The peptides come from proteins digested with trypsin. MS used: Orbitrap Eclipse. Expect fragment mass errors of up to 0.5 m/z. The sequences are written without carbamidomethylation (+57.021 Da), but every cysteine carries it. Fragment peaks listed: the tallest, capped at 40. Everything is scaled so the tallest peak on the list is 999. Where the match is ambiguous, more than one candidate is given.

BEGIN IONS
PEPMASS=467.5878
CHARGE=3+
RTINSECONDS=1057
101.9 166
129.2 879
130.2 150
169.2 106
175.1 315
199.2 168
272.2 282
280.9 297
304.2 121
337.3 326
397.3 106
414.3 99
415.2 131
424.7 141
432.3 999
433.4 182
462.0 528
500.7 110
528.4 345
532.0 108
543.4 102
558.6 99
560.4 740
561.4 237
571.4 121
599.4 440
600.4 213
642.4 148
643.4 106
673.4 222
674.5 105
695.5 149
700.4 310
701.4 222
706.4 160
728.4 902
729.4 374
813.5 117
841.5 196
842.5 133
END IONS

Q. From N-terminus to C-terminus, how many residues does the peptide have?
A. Length: 11 residues.

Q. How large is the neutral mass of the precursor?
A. Taking the proton mass 1.00728 off the m/z and then multiplying by 3 gives 1399.742 Da.

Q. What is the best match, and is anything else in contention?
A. ERLEAELKQER (99%)

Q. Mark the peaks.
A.
y1	175.1
y4++	280.9
y2	304.2
y5++	337.3
y3-H2O	414.3
y3-NH3	415.2
y10+++	424.7
y3	432.3
y3 isotope	433.4
prec-H2O+++	462.0
b4	528.4
y4-NH3	543.4
y9++	558.6
y4	560.4
y4 isotope	561.4
b5	599.4
b5 isotope	600.4
y5	673.4
y5 isotope	674.5
b6	728.4
b6 isotope	729.4
b7	841.5
b7 isotope	842.5

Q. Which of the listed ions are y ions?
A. y1, y2, y3, y4, y5, y9 and y10.

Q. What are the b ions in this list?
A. b4, b5, b6 and b7.